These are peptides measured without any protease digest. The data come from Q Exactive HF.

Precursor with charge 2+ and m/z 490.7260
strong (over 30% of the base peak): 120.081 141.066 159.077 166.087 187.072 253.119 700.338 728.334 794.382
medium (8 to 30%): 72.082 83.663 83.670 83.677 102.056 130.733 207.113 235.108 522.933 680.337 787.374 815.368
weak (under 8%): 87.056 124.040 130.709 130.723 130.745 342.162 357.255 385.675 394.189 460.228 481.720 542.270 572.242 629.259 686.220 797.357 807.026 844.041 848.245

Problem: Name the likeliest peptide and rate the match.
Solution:
1) GENDRGVSF (secure)

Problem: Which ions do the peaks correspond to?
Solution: 166.087 y1; 253.119 y2; 680.337 y6; 794.382 y7; 187.072 b2; 572.242 b5; 629.259 b6; 728.334 b7; 815.368 b8; 235.108 y2-H2O; 797.357 b8-H2O; 159.077 a2; 700.338 a7; 787.374 a8; 481.720 parent-H2O++; 72.082 Imm-V; 87.056 Imm-N; 102.056 Imm-E; 120.081 Imm-F

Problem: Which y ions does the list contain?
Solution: y1, y2, y6 and y7.

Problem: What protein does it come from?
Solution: Serine/threonine-protein phosphatase PP1-alpha catalytic subunit (PPP1CA, P62136), residues 217 to 225; number of other genes with the same peptide: 2.

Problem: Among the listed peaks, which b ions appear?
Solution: b2, b5, b6, b7 and b8.

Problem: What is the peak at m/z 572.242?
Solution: That peak, m/z 572.242, is b5: the first 5 residues (GENDR), charge 1+.